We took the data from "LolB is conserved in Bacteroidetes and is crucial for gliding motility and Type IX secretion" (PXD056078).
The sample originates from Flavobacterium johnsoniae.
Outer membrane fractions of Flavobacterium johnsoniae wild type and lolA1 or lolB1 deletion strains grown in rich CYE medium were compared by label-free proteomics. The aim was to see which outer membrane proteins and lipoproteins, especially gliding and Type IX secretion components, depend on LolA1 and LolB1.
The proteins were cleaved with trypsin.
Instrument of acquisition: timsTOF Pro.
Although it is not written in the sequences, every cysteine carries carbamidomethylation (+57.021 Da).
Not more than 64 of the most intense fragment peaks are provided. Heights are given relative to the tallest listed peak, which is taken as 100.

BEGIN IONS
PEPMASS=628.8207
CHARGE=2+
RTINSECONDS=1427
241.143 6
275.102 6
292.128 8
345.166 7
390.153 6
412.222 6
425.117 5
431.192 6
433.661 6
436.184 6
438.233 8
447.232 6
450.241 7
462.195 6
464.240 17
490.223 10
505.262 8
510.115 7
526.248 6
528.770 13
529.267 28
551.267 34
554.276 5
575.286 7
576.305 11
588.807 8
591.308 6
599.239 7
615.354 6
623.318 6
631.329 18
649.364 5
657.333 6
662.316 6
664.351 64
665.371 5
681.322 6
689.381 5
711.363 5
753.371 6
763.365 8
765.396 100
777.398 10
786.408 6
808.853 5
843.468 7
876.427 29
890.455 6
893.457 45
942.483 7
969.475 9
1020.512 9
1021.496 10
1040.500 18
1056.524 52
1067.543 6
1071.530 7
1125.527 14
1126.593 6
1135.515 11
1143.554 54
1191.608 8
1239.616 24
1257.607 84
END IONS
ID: ISYQTLSTTDK 99%
Chemical formula: C54H89N13O21
Calculated monoisotopic mass: 1255.6296 Da
Error: -2.2 ppm
Share of listed intensity explained: 45%
Backbone bonds with an ion: 7 of 10
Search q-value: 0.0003
Organism: Flavobacterium johnsoniae
Residues whose order the peaks leave open: T8-K11
Identified fragments:
y4+: 464.240
y5+: 551.267
y6+: 664.351
y7+: 765.396
y8+: 893.457
y8++: 447.232
y9+: 1056.524
y10+: 1143.554
y8-NH3+: 876.427
b5-H2O+: 575.286
internal YQ: 292.128